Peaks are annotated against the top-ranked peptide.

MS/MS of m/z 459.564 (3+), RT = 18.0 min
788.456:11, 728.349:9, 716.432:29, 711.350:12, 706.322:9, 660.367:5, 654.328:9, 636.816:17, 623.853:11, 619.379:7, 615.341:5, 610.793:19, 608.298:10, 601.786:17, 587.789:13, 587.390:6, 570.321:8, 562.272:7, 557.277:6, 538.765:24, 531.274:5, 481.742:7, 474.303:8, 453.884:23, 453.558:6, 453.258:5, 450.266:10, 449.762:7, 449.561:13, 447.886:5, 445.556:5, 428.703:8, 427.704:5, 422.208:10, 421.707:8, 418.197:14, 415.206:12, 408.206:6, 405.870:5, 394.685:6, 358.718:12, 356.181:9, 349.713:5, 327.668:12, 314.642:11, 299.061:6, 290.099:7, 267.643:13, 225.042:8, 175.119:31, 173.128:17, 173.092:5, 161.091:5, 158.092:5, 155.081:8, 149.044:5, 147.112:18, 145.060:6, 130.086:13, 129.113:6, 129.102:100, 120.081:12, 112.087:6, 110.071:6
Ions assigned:
175.119 y1+
538.765 y9++
453.884 parent-NH3+++
636.816 y11-NH3++
601.786 b11++
418.197 y3+
327.668 y5-NH3++
711.350 y6-NH3+
120.081 imm(F)
415.206 b4+
608.298 y10-NH3++
356.181 y6-NH3++
706.322 b7+
654.328 y5-NH3+
562.272 b5+
481.742 y8++
408.206 y7++
112.087 imm(R-NH3)
453.558 parent-H2O+++
557.277 y4-NH3+
129.113 imm(R)
145.060 b2+
158.092 y1-NH3+
Sequence: SGRNFSGPRNER
Confidence in the match: 99%
Alternatives: none
Calculated monoisotopic mass: 1375.6705 Da
Intensity explained: 36%
Cleavages seen: 7 of 11
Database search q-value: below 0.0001
Protein match: Protein PRRC2C (Prrc2c, Q3TLH4)
Position in protein: 1536-1547
Residues whose order the peaks leave open: S1-G2, S6-G7, P8-R9, N10-E11

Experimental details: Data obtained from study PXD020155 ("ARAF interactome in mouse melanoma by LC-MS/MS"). Organism: Mus musculus. The sample: strain: NRAS-mutated mouse melanoma cells; material: cultured melanoma cells; medium: HAM F-12 with 10% fetal bovine serum; extract: anti-ARAF immunoprecipitation, on-bead tryptic digest. Proteolysis: trypsin. MS/MS on Q Exactive HF-X, fragmentation by HCD.